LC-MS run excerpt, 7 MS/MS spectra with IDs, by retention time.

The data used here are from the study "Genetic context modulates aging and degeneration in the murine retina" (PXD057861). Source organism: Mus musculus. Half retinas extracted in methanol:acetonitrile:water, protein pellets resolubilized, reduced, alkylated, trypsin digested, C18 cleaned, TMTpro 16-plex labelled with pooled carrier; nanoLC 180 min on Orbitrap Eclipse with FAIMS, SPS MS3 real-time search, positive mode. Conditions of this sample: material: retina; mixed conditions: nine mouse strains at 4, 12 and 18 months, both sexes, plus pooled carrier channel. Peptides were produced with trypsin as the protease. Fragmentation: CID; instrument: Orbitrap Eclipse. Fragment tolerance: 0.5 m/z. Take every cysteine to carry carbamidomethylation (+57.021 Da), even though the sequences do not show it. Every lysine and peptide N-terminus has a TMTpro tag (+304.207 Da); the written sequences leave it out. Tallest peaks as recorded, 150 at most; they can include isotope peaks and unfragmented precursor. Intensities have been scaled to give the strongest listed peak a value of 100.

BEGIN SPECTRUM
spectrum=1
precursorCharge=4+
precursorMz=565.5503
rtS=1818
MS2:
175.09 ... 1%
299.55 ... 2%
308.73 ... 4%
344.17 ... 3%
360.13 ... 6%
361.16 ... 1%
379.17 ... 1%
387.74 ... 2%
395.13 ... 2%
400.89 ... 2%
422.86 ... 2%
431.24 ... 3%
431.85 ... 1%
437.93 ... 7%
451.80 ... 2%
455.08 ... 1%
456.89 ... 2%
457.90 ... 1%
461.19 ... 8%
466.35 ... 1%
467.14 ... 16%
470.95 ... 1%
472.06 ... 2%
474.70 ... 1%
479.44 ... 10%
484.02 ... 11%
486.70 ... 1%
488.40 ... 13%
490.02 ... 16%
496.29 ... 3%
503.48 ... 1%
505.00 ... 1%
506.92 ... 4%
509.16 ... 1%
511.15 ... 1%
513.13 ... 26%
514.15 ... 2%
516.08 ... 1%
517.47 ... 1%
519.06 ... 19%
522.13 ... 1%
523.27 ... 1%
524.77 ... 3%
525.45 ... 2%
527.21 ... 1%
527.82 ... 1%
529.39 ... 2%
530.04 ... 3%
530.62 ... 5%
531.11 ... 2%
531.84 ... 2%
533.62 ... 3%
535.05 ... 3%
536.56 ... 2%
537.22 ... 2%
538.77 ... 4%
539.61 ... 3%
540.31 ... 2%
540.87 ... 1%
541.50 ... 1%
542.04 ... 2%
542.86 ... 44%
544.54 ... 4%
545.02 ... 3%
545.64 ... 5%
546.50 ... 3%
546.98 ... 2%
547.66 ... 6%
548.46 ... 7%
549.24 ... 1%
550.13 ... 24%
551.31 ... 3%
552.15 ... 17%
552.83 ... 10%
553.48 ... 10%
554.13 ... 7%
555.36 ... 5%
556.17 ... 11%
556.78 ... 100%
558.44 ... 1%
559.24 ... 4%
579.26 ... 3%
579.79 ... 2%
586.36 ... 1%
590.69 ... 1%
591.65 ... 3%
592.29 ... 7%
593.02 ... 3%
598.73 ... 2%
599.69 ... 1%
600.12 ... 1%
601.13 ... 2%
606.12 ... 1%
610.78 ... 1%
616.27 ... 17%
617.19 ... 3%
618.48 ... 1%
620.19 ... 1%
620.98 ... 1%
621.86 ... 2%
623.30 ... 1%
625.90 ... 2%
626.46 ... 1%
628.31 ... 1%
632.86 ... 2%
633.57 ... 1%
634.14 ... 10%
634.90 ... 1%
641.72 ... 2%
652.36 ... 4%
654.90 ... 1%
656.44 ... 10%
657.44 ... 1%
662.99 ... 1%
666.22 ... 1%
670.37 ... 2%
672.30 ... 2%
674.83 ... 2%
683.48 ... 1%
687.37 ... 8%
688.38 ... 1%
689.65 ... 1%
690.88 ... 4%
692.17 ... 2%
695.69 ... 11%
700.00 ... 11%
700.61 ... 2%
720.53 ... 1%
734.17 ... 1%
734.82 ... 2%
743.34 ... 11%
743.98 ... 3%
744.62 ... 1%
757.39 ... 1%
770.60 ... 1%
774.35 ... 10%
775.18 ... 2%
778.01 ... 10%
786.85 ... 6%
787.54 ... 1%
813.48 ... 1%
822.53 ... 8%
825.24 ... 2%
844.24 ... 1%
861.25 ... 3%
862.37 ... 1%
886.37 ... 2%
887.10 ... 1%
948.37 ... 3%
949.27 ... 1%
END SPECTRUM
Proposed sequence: ARPSQLPEQSSSAQQNAR
Est. probability: 99%
Next best: -
Monoisotopic mass: 2258.1688 Da | Order taken from the database: A1-L6, P7-E8, N16-R18
Peak identities:
360.13 → y_3
361.16 → y_3 isotope
479.44 → b_6++
488.40 → y_4
538.77 → y_10++
616.27 → y_5
617.19 → y_5 isotope
656.44 → b_9++
687.37 → y_6
688.38 → y_6 isotope
700.00 → b_10++
743.34 → b_11++
774.35 → y_7
775.18 → y_7 isotope
778.01 → b_12-H2O++
822.53 → b_13++
948.37 → y_9
949.27 → y_9 isotope

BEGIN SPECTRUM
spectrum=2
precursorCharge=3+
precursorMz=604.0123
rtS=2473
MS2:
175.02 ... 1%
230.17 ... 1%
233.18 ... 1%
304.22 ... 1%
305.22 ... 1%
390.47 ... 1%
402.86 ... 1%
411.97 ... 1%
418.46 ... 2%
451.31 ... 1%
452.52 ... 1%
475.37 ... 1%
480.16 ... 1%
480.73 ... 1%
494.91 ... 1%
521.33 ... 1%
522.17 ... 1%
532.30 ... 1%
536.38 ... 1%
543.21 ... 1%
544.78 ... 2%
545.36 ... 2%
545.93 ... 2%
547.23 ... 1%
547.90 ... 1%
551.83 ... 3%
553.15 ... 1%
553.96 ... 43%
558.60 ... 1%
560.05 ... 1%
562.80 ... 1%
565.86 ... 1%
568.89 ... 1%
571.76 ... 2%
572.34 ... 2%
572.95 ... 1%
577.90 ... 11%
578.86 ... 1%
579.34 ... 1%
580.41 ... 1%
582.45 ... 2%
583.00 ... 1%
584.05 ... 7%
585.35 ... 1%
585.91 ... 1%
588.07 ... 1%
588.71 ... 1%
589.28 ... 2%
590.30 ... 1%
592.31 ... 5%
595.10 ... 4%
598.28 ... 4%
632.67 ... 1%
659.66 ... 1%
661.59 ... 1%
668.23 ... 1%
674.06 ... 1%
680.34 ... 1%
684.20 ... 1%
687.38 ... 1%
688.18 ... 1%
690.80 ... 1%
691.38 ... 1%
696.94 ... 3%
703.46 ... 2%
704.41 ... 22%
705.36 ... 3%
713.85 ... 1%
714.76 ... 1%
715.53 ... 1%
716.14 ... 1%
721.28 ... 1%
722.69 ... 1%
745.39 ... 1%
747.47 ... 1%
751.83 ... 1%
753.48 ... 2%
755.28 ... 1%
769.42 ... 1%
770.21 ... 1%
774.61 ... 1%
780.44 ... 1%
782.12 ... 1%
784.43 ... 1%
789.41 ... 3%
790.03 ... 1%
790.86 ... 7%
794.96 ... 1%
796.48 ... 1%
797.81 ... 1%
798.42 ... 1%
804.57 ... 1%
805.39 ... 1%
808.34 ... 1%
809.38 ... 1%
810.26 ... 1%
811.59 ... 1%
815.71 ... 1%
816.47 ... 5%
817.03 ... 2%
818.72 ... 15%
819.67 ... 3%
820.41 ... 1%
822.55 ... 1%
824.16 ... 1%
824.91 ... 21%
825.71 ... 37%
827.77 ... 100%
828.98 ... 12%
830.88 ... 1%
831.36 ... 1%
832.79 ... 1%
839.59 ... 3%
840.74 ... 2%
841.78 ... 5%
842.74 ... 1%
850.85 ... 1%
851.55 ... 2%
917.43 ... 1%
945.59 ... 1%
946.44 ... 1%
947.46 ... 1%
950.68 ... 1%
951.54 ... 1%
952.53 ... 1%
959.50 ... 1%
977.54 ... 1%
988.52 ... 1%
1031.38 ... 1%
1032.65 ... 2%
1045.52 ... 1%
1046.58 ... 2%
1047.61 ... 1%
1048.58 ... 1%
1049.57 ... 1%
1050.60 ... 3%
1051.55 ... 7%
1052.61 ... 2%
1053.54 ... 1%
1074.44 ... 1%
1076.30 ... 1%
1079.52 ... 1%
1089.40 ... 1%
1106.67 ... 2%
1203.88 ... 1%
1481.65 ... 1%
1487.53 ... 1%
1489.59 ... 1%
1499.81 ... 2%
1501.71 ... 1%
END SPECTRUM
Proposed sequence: LGNDFHTNKR
Est. probability: 99%
Next best: -
Monoisotopic mass: 1809.0143 Da | Order taken from the database: G2-N3, F5-K9
Peak identities:
553.96 → y_6++
589.28 → b_3
590.30 → b_3 isotope
598.28 → prec-H2O+++
696.94 → y_9++
704.41 → b_4
705.36 → b_4 isotope
818.72 → b_9++

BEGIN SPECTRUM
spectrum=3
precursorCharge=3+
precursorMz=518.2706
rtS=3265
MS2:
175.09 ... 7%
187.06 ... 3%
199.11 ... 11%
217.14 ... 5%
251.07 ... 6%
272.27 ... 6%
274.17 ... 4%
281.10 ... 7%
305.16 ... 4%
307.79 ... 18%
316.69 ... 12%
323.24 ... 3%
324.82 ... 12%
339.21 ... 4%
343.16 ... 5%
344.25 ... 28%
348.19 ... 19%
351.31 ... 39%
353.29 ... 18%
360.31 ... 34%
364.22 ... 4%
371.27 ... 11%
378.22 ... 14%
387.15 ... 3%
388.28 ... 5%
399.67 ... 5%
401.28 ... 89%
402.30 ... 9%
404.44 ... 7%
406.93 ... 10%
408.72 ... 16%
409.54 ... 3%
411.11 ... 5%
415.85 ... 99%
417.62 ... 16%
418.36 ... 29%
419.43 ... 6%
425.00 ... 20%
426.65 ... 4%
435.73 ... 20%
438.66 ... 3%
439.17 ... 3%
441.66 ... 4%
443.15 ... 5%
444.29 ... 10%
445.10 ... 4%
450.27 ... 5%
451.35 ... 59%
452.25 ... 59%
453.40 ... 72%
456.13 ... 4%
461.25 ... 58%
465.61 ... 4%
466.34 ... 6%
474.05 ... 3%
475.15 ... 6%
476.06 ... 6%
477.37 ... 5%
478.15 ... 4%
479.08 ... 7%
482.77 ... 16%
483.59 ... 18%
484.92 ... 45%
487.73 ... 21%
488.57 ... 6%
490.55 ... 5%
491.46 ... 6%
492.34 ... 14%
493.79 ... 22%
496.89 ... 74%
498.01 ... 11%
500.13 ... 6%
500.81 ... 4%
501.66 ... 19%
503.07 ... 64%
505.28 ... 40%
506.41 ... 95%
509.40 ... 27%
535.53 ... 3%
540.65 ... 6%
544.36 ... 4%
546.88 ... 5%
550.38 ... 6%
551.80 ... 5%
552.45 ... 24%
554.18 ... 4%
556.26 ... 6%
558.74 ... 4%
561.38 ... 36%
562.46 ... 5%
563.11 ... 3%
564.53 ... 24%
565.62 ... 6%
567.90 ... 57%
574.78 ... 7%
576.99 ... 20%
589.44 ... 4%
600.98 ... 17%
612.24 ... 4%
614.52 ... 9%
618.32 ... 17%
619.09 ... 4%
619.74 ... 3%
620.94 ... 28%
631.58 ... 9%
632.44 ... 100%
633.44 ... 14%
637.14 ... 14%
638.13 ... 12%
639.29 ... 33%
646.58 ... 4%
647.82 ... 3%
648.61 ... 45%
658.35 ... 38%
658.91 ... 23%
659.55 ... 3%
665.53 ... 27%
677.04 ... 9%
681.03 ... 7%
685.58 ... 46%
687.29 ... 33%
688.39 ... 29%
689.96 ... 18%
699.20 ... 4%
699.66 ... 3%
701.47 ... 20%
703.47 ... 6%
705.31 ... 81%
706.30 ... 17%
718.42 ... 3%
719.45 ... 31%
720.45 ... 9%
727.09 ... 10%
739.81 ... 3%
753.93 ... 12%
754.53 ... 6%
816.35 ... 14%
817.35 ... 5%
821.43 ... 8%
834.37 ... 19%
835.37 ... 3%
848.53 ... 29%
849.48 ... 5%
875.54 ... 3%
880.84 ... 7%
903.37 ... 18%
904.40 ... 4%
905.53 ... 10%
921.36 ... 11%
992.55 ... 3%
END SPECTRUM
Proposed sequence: ITISEGSCPER
Est. probability: 99%
Next best: -
Monoisotopic mass: 1551.7887 Da | Order taken from the database: T2-I3, P9-E10
Peak identities:
175.09 → y_1
324.82 → y_5++
353.29 → y_6++
401.28 → y_3
402.30 → y_3 isotope
415.85 → b_5-H2O++
418.36 → b_1
419.43 → b_1 isotope
425.00 → b_5++
453.40 → b_6++
461.25 → y_8++
496.89 → b_7++
561.38 → y_4
562.46 → y_4 isotope
576.99 → b_8++
614.52 → b_3-H2O
632.44 → b_3
633.44 → b_3 isotope
689.96 → b_10++
701.47 → b_4-H2O
705.31 → y_6
706.30 → y_6 isotope
719.45 → b_4
720.45 → b_4 isotope
834.37 → y_7
835.37 → y_7 isotope
848.53 → b_5
849.48 → b_5 isotope
905.53 → b_6
921.36 → y_8
992.55 → b_7

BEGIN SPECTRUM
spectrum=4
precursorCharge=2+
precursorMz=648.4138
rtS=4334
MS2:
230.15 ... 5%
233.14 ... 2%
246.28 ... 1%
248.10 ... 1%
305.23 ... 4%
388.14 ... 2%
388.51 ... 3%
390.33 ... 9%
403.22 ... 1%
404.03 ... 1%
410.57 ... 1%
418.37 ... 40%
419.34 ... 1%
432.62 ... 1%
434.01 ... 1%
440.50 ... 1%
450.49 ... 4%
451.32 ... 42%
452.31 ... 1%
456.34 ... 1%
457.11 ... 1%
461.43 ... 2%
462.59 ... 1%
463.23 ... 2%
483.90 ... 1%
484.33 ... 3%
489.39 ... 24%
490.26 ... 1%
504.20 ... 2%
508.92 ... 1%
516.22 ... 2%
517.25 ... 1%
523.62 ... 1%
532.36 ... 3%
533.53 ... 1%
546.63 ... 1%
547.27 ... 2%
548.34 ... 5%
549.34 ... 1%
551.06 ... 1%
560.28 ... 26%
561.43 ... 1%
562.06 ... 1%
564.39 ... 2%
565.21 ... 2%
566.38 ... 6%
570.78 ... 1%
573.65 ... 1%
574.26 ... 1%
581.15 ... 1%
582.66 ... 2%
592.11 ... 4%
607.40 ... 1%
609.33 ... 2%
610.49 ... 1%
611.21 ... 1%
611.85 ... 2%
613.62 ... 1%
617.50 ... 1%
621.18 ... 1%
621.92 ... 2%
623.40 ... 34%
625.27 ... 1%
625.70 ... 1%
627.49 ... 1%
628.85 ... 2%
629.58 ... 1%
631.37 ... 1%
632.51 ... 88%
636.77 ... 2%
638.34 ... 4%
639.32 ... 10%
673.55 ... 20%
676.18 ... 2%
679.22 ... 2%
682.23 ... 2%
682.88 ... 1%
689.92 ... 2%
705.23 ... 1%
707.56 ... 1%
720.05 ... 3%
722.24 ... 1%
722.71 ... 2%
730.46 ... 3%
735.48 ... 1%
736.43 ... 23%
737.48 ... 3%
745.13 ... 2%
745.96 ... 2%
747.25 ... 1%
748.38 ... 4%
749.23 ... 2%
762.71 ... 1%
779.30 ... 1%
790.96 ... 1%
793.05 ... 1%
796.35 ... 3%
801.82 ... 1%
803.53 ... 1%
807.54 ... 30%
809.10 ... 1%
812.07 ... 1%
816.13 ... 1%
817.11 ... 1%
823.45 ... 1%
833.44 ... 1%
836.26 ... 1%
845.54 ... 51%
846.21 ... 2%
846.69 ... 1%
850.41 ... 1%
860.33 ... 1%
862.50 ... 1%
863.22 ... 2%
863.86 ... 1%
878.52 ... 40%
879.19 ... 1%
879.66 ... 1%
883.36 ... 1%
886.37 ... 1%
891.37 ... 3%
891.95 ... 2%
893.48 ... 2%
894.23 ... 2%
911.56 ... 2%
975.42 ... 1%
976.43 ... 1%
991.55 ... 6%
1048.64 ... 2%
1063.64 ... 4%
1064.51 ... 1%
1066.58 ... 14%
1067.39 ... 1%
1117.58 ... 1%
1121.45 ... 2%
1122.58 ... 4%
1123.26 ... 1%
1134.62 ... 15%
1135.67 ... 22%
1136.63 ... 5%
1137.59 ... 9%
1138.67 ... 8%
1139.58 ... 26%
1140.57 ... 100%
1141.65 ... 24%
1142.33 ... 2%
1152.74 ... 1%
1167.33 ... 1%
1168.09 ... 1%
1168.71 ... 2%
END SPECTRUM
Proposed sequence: LAAEGVK
Est. probability: 95%
Next best: -
Monoisotopic mass: 1294.8106 Da | Order taken from the database: E4-V6
Peak identities:
390.33 → a_1
418.37 → b_1
419.34 → b_1 isotope
451.32 → y_1
452.31 → y_1 isotope
489.39 → b_2
490.26 → b_2 isotope
560.28 → b_3
561.43 → b_3 isotope
639.32 → prec-H2O++
736.43 → y_4
737.48 → y_4 isotope
807.54 → y_5
845.54 → b_6
878.52 → y_6

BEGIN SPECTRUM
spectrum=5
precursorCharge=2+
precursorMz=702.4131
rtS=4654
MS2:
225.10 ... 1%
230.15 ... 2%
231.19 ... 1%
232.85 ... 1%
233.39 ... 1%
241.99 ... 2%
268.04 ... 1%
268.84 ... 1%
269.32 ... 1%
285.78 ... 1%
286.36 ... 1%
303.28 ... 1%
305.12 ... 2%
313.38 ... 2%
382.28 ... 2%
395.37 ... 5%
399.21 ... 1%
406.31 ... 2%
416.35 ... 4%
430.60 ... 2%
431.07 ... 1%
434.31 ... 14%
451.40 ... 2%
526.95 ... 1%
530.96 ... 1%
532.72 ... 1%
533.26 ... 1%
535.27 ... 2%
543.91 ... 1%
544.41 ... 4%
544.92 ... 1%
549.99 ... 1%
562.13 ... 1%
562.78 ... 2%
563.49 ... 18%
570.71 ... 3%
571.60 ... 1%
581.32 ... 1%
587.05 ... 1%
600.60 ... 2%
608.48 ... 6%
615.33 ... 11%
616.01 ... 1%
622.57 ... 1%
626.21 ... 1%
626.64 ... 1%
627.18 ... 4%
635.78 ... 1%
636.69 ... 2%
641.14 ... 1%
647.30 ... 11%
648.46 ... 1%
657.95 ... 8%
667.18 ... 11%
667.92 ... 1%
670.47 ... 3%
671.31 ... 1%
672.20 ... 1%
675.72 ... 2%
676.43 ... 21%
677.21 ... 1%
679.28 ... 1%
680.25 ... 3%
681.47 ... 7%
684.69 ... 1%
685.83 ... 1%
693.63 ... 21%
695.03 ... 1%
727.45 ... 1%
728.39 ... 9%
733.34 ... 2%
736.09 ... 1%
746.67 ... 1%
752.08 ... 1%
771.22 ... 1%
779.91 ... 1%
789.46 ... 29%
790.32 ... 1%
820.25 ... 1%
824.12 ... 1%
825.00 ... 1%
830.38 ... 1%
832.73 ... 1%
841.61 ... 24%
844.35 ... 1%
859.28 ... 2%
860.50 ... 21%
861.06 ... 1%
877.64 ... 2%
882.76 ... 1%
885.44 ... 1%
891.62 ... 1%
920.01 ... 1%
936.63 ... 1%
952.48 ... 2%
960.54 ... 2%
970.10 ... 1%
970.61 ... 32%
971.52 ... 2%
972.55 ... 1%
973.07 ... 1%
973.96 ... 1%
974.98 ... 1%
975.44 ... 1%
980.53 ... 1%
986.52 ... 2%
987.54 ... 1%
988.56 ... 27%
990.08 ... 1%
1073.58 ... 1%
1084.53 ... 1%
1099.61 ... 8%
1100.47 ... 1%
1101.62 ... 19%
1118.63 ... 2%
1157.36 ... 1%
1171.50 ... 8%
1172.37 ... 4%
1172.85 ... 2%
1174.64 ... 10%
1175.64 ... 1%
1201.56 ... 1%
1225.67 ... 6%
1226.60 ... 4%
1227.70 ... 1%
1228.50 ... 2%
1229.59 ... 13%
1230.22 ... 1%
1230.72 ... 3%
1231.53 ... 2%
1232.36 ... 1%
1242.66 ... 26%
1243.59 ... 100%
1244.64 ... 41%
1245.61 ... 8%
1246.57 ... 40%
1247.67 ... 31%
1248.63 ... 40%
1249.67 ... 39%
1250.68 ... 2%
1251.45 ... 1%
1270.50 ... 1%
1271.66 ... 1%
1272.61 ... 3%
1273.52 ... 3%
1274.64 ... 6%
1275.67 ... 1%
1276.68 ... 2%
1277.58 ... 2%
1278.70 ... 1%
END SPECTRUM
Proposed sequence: EELLAQIQR
Est. probability: 99%
Next best: -
Monoisotopic mass: 1402.8105 Da | Order taken from the database: none
Peak identities:
416.35 → y_3
434.31 → b_1
544.41 → y_4
563.49 → b_2
615.33 → y_5
676.43 → b_3
693.63 → prec-H2O++
728.39 → y_6
789.46 → b_4
790.32 → b_4 isotope
841.61 → y_7
860.50 → b_5
970.61 → y_8
988.56 → b_6
1101.62 → b_7
1229.59 → b_8

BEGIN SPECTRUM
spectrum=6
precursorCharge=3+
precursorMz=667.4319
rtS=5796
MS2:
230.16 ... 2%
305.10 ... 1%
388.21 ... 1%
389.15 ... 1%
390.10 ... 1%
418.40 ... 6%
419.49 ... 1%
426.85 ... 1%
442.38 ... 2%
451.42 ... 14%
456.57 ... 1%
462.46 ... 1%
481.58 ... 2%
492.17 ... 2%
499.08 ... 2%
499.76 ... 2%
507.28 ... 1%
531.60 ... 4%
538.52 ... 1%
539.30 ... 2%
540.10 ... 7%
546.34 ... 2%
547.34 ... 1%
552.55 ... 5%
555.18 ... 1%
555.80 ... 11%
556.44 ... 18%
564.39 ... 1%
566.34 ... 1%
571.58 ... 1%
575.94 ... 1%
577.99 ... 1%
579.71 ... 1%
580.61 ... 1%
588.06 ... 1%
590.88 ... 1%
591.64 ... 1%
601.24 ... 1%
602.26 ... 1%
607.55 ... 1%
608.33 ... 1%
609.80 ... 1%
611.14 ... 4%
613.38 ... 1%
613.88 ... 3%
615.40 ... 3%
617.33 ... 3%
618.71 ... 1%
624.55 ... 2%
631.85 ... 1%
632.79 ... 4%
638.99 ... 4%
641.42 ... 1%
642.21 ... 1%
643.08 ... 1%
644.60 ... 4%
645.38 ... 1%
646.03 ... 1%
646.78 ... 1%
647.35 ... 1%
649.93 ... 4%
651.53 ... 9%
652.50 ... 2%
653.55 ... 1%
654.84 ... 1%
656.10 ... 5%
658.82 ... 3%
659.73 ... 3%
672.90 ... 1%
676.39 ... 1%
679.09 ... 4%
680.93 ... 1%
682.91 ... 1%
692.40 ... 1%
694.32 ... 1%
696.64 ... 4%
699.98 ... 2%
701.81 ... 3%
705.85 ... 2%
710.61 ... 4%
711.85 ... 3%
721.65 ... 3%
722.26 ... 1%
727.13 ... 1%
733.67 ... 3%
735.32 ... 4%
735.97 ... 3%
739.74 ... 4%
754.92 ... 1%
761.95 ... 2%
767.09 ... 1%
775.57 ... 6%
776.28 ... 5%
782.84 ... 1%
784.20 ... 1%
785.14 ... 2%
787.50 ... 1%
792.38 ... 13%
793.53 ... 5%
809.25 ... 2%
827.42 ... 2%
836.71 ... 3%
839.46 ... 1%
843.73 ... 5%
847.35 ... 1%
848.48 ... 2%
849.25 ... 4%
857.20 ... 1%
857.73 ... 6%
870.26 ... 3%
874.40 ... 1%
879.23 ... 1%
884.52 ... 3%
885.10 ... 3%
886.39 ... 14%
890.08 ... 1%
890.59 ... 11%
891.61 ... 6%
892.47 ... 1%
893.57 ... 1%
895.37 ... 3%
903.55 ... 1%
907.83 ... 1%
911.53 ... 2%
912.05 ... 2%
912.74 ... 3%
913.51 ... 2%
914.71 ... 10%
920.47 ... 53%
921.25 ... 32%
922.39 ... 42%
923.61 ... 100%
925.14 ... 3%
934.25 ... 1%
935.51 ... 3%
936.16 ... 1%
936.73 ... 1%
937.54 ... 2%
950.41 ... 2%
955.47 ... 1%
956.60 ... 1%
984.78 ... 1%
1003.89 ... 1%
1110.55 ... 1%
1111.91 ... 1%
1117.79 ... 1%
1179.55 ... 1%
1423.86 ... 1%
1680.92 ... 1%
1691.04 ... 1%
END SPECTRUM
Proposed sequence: ILLMDLNKK
Est. probability: 90%
Next best: -
Monoisotopic mass: 1999.2685 Da | Order taken from the database: M4-D5, L6-N7
Peak identities:
418.40 → b_1
419.49 → b_1 isotope
442.38 → y_2++
451.42 → y_1
531.60 → b_2
555.80 → y_4++
644.60 → b_3
679.09 → y_6++
792.38 → y_8++
890.59 → b_5
891.61 → b_5 isotope

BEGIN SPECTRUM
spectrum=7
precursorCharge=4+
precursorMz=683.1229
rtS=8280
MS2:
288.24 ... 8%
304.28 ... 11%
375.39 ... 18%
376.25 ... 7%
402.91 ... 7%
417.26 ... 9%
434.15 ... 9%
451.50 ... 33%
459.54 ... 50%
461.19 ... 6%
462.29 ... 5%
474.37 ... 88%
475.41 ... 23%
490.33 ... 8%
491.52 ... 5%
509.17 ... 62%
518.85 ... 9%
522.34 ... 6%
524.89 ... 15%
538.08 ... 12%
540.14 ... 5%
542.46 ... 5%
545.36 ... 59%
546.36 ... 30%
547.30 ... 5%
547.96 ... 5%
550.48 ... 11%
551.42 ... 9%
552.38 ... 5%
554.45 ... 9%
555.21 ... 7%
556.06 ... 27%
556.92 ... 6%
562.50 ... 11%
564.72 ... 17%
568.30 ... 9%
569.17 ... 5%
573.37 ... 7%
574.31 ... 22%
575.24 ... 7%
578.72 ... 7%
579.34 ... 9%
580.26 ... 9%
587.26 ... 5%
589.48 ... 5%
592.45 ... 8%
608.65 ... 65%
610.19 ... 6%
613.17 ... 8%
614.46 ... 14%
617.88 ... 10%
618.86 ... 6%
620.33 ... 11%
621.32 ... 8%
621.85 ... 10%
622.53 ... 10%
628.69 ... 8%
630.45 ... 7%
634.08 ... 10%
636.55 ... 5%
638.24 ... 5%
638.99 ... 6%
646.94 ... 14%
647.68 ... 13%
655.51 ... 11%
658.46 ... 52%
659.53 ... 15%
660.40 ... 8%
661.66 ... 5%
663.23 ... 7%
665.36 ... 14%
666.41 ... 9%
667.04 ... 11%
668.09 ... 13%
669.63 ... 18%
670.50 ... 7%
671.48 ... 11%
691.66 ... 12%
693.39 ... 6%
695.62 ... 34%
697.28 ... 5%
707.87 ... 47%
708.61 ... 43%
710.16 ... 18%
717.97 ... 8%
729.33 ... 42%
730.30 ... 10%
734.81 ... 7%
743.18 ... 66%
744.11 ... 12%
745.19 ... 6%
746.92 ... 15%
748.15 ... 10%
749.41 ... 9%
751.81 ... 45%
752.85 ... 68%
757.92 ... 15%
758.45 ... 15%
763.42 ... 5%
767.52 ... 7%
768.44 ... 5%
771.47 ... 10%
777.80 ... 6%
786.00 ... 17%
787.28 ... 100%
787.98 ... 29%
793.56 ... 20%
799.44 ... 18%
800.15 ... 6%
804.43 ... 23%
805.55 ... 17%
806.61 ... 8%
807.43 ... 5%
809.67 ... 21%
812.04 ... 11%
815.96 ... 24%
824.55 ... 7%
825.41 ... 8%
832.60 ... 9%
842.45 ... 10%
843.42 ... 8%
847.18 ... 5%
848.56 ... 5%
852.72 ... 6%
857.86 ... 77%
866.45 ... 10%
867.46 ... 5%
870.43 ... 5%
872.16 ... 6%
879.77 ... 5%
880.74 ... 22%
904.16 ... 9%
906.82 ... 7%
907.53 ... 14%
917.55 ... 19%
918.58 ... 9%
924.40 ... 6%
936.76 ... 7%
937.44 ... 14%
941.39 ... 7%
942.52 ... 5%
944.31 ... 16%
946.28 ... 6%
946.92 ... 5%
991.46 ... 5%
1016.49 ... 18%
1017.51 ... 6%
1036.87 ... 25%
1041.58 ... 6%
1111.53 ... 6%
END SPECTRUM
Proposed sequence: ELQELVQAQAASGEELALAVAER
Est. probability: 99%
Next best: -
Monoisotopic mass: 2728.4568 Da | Order taken from the database: L2-E4, Q9-S12, G13-E15, E22-R23
Peak identities:
304.28 → y_2
375.39 → y_3
434.15 → b_1
474.37 → y_4
475.41 → y_4 isotope
545.36 → y_5
579.34 → y_11++
658.46 → y_6
659.53 → y_6 isotope
729.33 → y_7
730.30 → y_7 isotope
757.92 → y_15++
787.28 → b_12++
793.56 → y_16++
804.43 → b_4
842.45 → y_8
857.86 → y_17++
917.55 → b_5
918.58 → b_5 isotope
1016.49 → b_6
1017.51 → b_6 isotope
1036.87 → b_17++